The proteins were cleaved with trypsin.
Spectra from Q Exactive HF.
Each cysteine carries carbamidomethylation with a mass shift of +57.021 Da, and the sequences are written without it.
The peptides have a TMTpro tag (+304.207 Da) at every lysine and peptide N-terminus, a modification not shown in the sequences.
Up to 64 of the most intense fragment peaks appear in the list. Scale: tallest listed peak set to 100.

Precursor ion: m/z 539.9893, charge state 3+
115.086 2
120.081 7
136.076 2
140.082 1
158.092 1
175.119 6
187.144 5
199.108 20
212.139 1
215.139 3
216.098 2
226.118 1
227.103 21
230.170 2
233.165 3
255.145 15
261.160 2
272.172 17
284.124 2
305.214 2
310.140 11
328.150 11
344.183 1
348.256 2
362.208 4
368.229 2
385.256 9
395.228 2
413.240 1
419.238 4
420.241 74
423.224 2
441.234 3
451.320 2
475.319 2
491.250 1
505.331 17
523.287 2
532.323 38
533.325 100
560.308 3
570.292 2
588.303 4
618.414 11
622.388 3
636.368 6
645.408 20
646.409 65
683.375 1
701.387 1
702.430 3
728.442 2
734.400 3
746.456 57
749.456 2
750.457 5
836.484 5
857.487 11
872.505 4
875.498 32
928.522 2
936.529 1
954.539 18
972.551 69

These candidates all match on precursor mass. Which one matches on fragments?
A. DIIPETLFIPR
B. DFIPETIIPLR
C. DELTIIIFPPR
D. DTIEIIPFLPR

(A)

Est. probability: 99%
Labelled peaks:
* 120.081 = immonium F
* 158.092 = y1-17
* 175.119 = y1
* 187.144 = int(TL-28)
* 199.108 = int(PE-28)
* 215.139 = int(TL)
* 227.103 = int(PE)
* 233.165 = int(LF-28)
* 255.145 = y2-17
* 261.160 = int(LF)
* 272.172 = y2
* 305.214 = tag ion
* 310.140 = int(PET-18)
* 328.150 = int(PET)
* 344.183 = int(ETL)
* 362.208 = int(TLF)
* 368.229 = y3-17
* 385.256 = y3
* 420.241 = b1
* 441.234 = int(IPET)
* 491.250 = int(ETLF)
* 505.331 = a2
* 532.323 = y4
* 533.325 = b2
* 588.303 = int(PETLF)
* 618.414 = a3
* 645.408 = y5
* 646.409 = b3
* 701.387 = int(PETLFI)
* 728.442 = y6-18
* 746.456 = y6
* 857.487 = y7-18
* 872.505 = b5
* 875.498 = y7
* 954.539 = y8-18
* 972.551 = y8